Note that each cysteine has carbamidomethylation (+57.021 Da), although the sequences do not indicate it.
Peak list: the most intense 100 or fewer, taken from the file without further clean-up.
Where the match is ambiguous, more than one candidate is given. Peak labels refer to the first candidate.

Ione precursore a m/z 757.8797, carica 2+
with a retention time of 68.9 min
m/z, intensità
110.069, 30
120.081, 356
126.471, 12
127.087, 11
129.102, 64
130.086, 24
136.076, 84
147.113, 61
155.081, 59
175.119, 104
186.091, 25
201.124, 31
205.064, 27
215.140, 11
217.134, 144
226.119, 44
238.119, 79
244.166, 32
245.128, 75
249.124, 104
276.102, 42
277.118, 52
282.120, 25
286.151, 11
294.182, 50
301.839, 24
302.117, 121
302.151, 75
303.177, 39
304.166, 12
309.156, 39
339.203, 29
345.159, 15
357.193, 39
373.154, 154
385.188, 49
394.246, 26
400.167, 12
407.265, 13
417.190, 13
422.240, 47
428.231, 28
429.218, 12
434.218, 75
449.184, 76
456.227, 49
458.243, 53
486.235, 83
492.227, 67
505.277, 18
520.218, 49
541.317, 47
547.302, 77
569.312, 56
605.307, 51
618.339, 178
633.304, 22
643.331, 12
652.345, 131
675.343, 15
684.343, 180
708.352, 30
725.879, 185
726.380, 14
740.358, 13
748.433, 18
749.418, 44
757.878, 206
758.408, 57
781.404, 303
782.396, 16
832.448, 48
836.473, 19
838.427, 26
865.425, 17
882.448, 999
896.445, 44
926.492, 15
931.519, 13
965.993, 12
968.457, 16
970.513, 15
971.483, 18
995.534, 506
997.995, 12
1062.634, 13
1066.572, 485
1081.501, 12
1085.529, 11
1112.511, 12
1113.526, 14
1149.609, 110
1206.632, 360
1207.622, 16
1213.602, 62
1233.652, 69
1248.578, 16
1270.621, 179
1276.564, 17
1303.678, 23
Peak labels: 175.119 = y1 +R, 303.177 = y2 +Q, 434.218 = y3 +M, 547.302 = y4 +L, 618.339 = y5 +A, 781.404 = y6 +Y, 882.448 = y7 +T, 995.534 = y8 +I, 1066.572 = y9 +A, 1213.602 = y10 +M[Oxidation], 1270.621 = y11 +G, 684.343 = y12^2 +P, 245.128 = b2 +FP, 302.151 = b3 +G, 449.184 = b4 +M[Oxidation], 520.218 = b5 +A, 633.304 = b6 +I, 968.457 = b9 +TYA, 286.151 = y2-17, 417.190 = y3-17, 865.425 = y7-17, 1149.609 = y10-64, 1206.632 = y11-64, 1303.678 = y12-64, 652.345 = y12-64^2, 675.343 = y12-18^2, 385.188 = b4-64, 456.227 = b5-64, 569.312 = b6-64, 217.134 = a2, 492.227 = a5, 605.307 = a6, 725.879 = precursor-64^2, 757.878 = precursor^2, 127.087 = int PG-28, 155.081 = int PG, 205.064 = int GM[Oxidation], 215.140 = int IT, 276.102 = int GM[Oxidation]A, 302.117 = int PGM[Oxidation], 373.154 = int PGM[Oxidation]A, 486.235 = int PGM[Oxidation]AI, 120.081 = imm. F, 136.076 = imm. Y, 726.380 = precursor-64^2+i
What it could be:
1. FPGM[Oxidation]AITYALMQR | high
PTMs: oxidation on M4 | Monoisotopic mass: 1513.7421 Da | Share of listed intensity explained: 78% | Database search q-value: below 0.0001 | Source protein: fumarate reductase (NADH) (SMACR_05782, A0A8S8ZKZ3) | Neutral mass: 1513.745 Da

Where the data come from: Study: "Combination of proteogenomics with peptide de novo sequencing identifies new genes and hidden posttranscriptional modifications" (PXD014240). Organism of origin: Sordaria macrospora. Sample details: strain: R19027 (wild type); genotype: wild type; genome: PRJNA391581; material: mycelium; time: 7 days; medium: BMM liquid medium; method: trypsin digestion, pH 8. The proteins were cleaved with trypsin.